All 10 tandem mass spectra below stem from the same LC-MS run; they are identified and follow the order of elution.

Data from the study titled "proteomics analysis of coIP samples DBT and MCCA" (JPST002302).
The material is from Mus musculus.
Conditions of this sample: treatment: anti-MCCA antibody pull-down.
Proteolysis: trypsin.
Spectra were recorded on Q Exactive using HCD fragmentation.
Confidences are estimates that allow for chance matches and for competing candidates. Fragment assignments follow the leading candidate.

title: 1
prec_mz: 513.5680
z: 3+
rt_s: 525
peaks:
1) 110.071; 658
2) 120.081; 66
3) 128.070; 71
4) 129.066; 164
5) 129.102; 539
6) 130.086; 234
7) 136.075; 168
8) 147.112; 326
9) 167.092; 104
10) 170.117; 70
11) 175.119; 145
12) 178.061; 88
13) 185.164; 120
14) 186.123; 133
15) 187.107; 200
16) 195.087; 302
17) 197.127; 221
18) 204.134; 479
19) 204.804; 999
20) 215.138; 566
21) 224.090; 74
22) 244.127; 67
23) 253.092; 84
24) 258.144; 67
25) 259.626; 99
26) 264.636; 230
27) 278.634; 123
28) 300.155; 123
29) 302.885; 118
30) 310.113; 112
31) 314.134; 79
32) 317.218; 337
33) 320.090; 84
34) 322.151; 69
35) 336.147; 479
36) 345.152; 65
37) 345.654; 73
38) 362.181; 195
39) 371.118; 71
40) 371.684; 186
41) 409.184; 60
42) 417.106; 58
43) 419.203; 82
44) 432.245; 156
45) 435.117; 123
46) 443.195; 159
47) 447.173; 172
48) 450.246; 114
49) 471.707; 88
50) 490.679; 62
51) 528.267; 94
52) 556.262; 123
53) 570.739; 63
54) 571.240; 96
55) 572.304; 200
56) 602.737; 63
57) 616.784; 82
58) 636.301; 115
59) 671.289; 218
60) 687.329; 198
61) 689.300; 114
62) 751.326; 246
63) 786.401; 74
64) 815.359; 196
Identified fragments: 110.071: Imm-H | 129.102: y1-H2O | 130.086: y1-NH3 | 147.112: y1 | 167.092: HG-CO internal | 186.123: y2-H2O | 187.107: y2-NH3 | 195.087: HG internal | 204.134: y2 | 215.138: a2 | 253.092: HD internal | 278.634: b5-H2O++ | 310.113: GHD internal | 317.218: y3 | 320.090: DGM[+15.9949] internal | 336.147: b6-H2O++ | 345.152: b6++ | 362.181: b3-H2O | 409.184: GHDV internal | 419.203: b4-H2O | 432.245: y4 | 435.117: DGM[+15.9949]D internal | 443.195: b8-H2O++ | 447.173: HGHD internal | 471.707: b9-H2O++ | 556.262: b5-H2O | 572.304: y6-CH4SO | 602.737: b11-H2O++ | 636.301: y6 | 671.289: b6-H2O | 687.329: y7-CH4SO | 689.300: b6 | 751.326: y7 | 786.401: y8-CH4SO
ID: EIHGHDVDGM[+15.9949]DLGK, probability 0.99
Monoisotopic mass: 1537.6831 Da; Error: -0.6 ppm; Matched intensity: 64%; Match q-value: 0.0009

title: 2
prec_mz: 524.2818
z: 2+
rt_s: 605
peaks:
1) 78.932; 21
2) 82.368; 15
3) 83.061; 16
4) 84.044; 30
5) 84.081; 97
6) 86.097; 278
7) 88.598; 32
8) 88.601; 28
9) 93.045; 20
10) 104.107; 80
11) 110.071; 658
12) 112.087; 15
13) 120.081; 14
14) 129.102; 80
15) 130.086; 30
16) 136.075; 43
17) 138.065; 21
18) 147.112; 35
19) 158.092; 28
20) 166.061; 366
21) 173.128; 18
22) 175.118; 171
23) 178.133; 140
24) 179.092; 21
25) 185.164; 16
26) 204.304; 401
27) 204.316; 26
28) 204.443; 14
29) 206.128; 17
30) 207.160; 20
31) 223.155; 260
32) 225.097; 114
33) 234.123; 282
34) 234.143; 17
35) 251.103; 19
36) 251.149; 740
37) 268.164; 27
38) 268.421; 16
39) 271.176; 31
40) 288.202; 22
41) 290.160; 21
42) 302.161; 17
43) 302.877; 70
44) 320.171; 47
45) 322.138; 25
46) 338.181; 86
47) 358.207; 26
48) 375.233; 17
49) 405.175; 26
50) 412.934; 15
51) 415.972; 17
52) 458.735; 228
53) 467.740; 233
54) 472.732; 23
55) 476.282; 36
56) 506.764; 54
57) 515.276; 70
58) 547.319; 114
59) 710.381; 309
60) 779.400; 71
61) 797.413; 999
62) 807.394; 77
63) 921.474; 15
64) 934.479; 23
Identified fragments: 86.097: Imm-L/I | 110.071: Imm-H | 112.087: Imm-R-NH3 | 136.075: Imm-Y | 158.092: y1-NH3 | 175.118: y1 | 223.155: a2 | 225.097: HS internal | 251.103: SY internal | 251.149: b2 | 271.176: y2-NH3 | 288.202: y2 | 320.171: b3-H2O | 322.138: SYA internal | 338.181: b3 | 358.207: y3-NH3 | 375.233: y3 | 458.735: y8-H2O++ | 467.740: y8++ | 476.282: y4 | 515.276: parent-H2O++ | 547.319: y5 | 710.381: y6 | 779.400: y7-H2O | 797.413: y7 | 934.479: y8
ID: LHSYATSIR, probability 0.99
Monoisotopic mass: 1046.5509 Da; Error: -1.8 ppm; Matched intensity: 68%; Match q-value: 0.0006

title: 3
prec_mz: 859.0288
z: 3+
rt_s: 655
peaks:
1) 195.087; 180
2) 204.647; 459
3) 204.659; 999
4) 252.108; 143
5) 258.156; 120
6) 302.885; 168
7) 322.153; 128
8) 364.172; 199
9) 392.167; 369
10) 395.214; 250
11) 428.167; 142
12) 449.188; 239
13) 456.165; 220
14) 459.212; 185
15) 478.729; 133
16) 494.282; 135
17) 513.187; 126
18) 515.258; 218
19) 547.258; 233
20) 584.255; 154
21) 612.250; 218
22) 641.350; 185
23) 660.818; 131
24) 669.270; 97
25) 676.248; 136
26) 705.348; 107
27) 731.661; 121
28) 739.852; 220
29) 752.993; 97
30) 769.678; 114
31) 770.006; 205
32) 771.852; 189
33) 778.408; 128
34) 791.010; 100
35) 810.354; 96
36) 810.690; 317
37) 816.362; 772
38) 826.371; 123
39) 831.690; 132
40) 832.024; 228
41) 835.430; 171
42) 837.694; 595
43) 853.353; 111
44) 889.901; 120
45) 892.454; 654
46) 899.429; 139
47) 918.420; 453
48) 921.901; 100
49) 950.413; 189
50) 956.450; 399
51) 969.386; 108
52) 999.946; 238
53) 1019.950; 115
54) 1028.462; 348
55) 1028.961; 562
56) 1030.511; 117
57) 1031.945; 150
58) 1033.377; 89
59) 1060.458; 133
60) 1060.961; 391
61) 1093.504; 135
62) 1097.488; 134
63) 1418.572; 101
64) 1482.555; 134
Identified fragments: 252.108: GGH internal | 258.156: y2-CH4SO | 322.153: y2 | 392.167: b5-CH4SO | 395.214: y3-CH4SO | 428.167: a5 | 449.188: b6-CH4SO | 456.165: b5 | 459.212: y3 | 478.729: y8++ | 494.282: y4-CH4SO | 513.187: b6 | 515.258: y9-CH4SO++ | 547.258: y9++ | 612.250: b7-CH4SO | 641.350: y5-CH4SO | 669.270: b8-CH4SO | 676.248: b7 | 705.348: y5 | 739.852: y14-CH4SO++ | 771.852: y14++ | 778.408: y6-CH4SO | 791.010: y24+++ | 835.430: y7-CH4SO | 837.694: parent-CH4SO+++ | 853.353: parent-NH3+++ | 889.901: y18-CH4SO++ | 892.454: y8-CH4SO | 899.429: y7 | 918.420: y19-CH4SO++ | 921.901: y18++ | 950.413: y19++ | 956.450: y8 | 999.946: y20-CH4SO++ | 1028.462: y21-CH4SO++ | 1028.961: y21-CH4SO++ isotope | 1031.945: y20++ | 1033.377: b12 | 1060.458: y21++ | 1093.504: y9 | 1418.572: b17-CH4SO | 1482.555: b17
ID: GM[+15.9949]GGHGYGGAGDASSGFHGGHFVHM[+15.9949]R, probability 0.90
Monoisotopic mass: 2574.0666 Da; Error: -0.8 ppm; Matched intensity: 62%; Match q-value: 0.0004

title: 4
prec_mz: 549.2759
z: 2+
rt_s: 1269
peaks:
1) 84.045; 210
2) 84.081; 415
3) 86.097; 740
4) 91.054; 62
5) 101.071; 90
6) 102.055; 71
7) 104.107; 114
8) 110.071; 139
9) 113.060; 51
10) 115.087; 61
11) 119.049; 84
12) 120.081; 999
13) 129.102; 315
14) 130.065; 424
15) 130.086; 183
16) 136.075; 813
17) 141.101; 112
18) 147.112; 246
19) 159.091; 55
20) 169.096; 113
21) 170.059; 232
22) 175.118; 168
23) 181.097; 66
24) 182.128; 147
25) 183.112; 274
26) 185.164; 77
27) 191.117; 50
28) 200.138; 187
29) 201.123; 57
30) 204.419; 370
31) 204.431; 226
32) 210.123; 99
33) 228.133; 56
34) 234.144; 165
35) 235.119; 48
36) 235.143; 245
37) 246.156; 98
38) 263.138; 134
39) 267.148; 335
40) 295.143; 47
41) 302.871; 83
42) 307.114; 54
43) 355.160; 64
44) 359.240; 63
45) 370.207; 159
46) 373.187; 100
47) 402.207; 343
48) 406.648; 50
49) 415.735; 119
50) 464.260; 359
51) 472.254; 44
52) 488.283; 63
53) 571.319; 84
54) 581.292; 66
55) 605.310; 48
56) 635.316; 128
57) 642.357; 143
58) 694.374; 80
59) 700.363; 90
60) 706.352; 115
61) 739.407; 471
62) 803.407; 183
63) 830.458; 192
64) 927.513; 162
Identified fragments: 84.045: Imm-E-H2O | 86.097: Imm-L/I | 102.055: Imm-E | 120.081: Imm-F | 175.118: y1 | 267.148: a2 | 295.143: b2 | 359.240: y3 | 370.207: y7-CH4SO++ | 402.207: y7++ | 488.283: y4 | 571.319: y5-CH4SO | 635.316: y5 | 642.357: y6-CH4SO | 706.352: y6 | 739.407: y7-CH4SO | 803.407: y7
ID: FFPAM[+15.9949]EALR, probability 0.99
Monoisotopic mass: 1096.5376 Da; Error: -0.3 ppm; Matched intensity: 37%; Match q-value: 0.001

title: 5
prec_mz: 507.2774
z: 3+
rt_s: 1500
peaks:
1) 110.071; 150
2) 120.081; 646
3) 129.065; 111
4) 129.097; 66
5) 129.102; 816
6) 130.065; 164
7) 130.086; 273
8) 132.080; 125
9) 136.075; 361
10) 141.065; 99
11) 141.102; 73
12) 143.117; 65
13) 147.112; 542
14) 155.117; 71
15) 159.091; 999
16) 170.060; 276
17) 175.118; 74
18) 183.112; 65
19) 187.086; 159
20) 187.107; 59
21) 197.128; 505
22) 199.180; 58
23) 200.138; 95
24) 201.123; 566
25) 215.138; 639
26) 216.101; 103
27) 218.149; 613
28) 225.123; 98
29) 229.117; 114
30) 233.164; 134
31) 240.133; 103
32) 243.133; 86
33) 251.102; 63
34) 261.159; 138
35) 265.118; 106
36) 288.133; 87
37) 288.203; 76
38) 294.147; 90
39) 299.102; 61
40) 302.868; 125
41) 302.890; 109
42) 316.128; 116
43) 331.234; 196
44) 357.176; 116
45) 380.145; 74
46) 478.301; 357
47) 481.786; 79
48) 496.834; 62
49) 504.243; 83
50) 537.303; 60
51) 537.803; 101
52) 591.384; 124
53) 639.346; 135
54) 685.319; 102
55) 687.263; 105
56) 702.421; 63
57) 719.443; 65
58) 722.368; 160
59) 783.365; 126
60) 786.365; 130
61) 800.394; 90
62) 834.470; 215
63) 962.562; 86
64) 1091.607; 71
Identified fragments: 120.081: Imm-F | 129.102: y1-H2O | 130.086: y1-NH3 | 147.112: y1 | 159.091: Imm-W | 200.138: y2-H2O | 201.123: y2-NH3 | 215.138: a2 | 218.149: y2 | 225.123: b2-H2O | 233.164: LF-CO internal | 243.133: b2 | 261.159: LF internal | 288.133: WE-CO internal | 316.128: WE internal | 331.234: y3 | 357.176: DQL internal | 478.301: y4 | 481.786: y8++ | 504.243: DQLF internal | 537.303: y9-H2O++ | 591.384: y5 | 639.346: y10++ | 702.421: y6-NH3 | 719.443: y6 | 783.365: b6-H2O | 834.470: y7 | 962.562: y8 | 1091.607: y9
ID: ELWEKDQLFIAK, probability 0.99
Monoisotopic mass: 1518.8082 Da; Error: +1.4 ppm; Matched intensity: 64%; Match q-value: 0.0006

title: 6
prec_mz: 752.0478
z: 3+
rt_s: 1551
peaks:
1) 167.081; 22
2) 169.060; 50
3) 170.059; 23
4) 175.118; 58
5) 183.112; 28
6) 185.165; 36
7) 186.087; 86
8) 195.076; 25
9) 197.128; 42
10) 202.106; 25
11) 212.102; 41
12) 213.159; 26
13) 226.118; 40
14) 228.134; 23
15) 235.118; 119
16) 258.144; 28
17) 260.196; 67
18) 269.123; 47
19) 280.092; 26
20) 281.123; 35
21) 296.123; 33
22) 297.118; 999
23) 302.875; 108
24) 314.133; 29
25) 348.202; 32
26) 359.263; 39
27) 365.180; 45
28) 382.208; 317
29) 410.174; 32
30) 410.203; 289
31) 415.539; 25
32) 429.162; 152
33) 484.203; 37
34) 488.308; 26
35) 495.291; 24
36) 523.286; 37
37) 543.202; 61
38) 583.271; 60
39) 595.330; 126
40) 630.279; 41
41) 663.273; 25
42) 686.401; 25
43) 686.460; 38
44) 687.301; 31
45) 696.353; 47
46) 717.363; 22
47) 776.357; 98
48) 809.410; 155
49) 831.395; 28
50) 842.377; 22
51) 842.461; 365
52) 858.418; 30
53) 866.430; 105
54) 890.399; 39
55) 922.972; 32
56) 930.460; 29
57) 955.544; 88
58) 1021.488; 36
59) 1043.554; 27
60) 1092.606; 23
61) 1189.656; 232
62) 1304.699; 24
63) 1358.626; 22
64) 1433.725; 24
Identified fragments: 169.060: b2 | 185.165: VL-CO internal | 186.087: GQ internal | 212.102: NP internal | 213.159: VL internal | 226.118: PQ internal | 228.134: IN internal | 235.118: PH internal | 260.196: y2 | 269.123: a3 | 280.092: b3-NH3 | 296.123: PSE-H2O internal | 297.118: b3 | 314.133: PSE internal | 348.202: PHL internal | 359.263: y3 | 382.208: a4 | 410.203: b4 | 429.162: PSED internal | 484.203: PQEE internal | 488.308: y4 | 495.291: a5 | 523.286: b5 | 583.271: PQEEV internal | 595.330: y10++ | 663.273: PSEDPH internal | 696.353: PQEEVL internal | 717.363: y12++ | 809.410: y14++ | 842.461: y7 | 866.430: y15++ | 922.972: y16++ | 955.544: y8 | 1043.554: y18++ | 1092.606: y9 | 1189.656: y10 | 1304.699: y11 | 1433.725: y12
ID: [-17.0265]-QGQIINPSEDPHLPQEEVLK, probability 0.99
Monoisotopic mass: 2253.1277 Da; Error: -2.7 ppm; Matched intensity: 80%; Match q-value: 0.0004

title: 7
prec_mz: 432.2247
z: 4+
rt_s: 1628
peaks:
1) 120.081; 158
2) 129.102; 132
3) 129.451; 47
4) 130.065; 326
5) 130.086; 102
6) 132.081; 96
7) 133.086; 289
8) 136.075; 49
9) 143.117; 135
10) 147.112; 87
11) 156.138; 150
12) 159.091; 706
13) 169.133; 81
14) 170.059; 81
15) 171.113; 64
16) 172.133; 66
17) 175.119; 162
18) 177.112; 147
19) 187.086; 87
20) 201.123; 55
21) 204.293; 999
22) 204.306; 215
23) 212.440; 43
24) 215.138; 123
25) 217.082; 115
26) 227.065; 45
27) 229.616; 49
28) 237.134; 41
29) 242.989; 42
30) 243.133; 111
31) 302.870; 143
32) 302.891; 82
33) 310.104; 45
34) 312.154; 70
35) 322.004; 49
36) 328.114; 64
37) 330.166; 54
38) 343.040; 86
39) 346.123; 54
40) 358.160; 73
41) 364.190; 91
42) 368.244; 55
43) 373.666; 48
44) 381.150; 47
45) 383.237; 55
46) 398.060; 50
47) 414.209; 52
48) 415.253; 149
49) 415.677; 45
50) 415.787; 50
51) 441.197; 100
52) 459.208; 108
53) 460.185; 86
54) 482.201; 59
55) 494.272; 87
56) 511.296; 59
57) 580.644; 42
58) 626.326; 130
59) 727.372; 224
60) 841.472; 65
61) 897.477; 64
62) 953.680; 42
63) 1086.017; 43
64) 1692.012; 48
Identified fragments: 129.102: y1-H2O | 130.086: y1-NH3 | 147.112: y1 | 159.091: Imm-W | 215.138: a2 | 243.133: b2 | 328.114: EDT-H2O internal | 330.166: a3 | 346.123: EDT internal | 358.160: b3 | 364.190: y6++ | 381.150: DQH internal | 383.237: y3 | 441.197: b4-H2O | 459.208: b4 | 482.201: TDQH internal | 494.272: y4-NH3 | 511.296: y4 | 626.326: y5 | 727.372: y6 | 897.477: y8
ID: LEDTLWAGLTDQHVK, probability 0.99
Monoisotopic mass: 1724.8733 Da; Error: -2.1 ppm; Matched intensity: 35%; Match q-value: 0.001

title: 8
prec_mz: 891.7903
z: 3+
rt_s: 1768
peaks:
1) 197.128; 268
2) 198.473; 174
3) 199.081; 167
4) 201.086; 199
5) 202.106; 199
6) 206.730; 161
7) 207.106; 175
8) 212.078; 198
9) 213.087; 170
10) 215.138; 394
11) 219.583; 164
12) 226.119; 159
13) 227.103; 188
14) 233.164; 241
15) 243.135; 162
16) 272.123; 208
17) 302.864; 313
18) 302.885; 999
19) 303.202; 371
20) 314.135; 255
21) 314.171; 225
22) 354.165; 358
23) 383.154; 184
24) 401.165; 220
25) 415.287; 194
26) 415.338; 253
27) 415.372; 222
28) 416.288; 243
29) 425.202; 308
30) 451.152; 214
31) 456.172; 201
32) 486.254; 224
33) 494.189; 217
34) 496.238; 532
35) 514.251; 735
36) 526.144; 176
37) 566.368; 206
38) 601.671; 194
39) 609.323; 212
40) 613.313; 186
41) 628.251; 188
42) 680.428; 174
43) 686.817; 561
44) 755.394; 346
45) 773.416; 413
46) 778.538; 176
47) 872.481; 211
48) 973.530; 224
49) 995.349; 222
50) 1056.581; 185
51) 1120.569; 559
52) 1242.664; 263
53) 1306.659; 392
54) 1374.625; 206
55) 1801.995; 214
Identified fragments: 215.138: a2 | 243.135: b2 | 272.123: EAA internal | 303.202: y3 | 314.135: PDT internal | 314.171: LEA internal | 354.165: b3-H2O | 401.165: PDTS internal | 416.288: y4 | 425.202: b4-H2O | 486.254: a5 | 496.238: b5-H2O | 514.251: b5 | 609.323: b6-H2O | 755.394: b7 | 773.416: y7 | 872.481: y8 | 973.530: y9 | 1120.569: y10 | 1242.664: y12-CH4SO | 1306.659: y12
ID: ELEAAIQPDTSLVSVM[+15.9949]TVNNEIGVK, probability 0.90
Monoisotopic mass: 2672.3579 Da; Error: -3.3 ppm; Matched intensity: 46%; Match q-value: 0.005

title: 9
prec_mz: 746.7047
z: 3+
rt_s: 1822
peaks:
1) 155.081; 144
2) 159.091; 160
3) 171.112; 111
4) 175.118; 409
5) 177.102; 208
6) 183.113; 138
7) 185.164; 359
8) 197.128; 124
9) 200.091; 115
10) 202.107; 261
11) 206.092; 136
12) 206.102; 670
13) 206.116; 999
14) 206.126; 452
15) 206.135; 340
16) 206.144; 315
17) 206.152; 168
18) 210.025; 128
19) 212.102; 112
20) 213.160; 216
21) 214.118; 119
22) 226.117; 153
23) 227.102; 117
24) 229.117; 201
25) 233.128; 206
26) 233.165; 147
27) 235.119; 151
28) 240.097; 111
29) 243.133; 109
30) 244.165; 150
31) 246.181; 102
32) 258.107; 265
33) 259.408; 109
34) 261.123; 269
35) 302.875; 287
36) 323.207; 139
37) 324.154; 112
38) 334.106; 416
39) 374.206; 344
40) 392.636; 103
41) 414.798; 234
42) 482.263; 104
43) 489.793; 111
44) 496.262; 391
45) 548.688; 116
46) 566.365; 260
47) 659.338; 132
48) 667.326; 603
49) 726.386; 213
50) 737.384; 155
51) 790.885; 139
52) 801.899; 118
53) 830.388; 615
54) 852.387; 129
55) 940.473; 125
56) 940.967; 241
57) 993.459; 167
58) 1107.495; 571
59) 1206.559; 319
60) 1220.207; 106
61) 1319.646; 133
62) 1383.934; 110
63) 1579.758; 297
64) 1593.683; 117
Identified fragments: 175.118: y1 | 185.164: a2 | 213.160: b2 | 334.106: DAM[+15.9949] internal | 374.206: LPY internal | 482.263: b5-CH4SO | 496.262: y4 | 659.338: b6 | 667.326: y6 | 830.388: y7 | 993.459: y8 | 1107.495: y9 | 1206.559: y10 | 1319.646: y11 | 1579.758: y13
ID: VLDAM[+15.9949]LPYLVNYYGNPHSR, probability 0.99
Monoisotopic mass: 2237.0939 Da; Error: -0.7 ppm; Matched intensity: 35%; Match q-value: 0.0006

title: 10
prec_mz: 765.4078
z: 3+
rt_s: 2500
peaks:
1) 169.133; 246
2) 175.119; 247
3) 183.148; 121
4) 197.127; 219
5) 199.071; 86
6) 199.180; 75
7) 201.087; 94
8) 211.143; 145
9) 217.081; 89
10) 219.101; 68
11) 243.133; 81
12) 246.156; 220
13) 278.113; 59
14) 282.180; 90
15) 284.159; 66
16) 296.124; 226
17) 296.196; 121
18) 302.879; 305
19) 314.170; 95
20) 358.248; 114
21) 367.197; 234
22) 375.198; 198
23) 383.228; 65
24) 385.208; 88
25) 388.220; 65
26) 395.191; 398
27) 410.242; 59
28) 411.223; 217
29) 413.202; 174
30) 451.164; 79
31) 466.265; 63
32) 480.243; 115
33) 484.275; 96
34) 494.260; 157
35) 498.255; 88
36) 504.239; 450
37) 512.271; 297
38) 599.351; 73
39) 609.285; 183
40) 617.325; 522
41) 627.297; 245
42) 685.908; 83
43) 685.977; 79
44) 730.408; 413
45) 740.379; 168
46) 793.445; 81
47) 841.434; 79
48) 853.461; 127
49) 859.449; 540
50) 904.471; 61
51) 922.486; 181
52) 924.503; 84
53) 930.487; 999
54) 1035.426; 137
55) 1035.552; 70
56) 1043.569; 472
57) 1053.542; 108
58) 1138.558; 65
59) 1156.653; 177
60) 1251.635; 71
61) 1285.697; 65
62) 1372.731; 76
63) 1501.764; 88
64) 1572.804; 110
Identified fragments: 169.133: PV-CO internal | 175.119: y1 | 183.148: PL-CO internal | 197.127: PV internal | 199.071: b2-H2O | 201.087: AE internal | 211.143: PL internal | 217.081: b2 | 243.133: EL internal | 246.156: y2 | 282.180: PLA internal | 284.159: SPV internal | 296.124: b3-H2O | 296.196: PVV internal | 314.170: LAE internal | 375.198: y3 | 383.228: SPVV internal | 385.208: a4 | 395.191: b4-H2O | 411.223: PLAE internal | 413.202: b4 | 484.275: a5 | 494.260: b5-H2O | 498.255: PLAES internal | 504.239: y4 | 512.271: b5 | 617.325: y5 | 627.297: PLAESE internal | 730.408: y6 | 793.445: b8 | 841.434: y7-H2O | 859.449: y7 | 904.471: b9-H2O | 922.486: b9 | 930.487: y8 | 1043.569: y9 | 1138.558: b11 | 1156.653: y10 | 1251.635: b12 | 1285.697: y11 | 1372.731: y12 | 1501.764: y13 | 1572.804: y14
ID: ESPVVPLAESELLAEILEEAR, probability 0.99
Monoisotopic mass: 2293.2053 Da; Error: -1.6 ppm; Matched intensity: 79%; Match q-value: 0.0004